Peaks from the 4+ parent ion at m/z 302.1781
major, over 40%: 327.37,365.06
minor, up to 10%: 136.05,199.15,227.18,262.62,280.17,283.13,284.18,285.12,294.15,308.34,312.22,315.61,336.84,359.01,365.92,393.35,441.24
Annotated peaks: 199.15 a2, 227.18 b2, 294.15 y2-H2O, 327.37 y9^3+, 336.84 y6^2+, 365.06 y10^3+
Rank 1: ILGHLGFGVHR - 99%
Mods: none
Calculated monoisotopic mass: 1204.6829 Da
Precursor mass error: +0.3 ppm
Measured neutral mass: 1204.683 Da

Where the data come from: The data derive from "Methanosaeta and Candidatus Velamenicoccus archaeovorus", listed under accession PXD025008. The proteins underwent trypsin digestion. Measured on LTQ Orbitrap Velos (CID). Fragment tolerance: 0.5 m/z.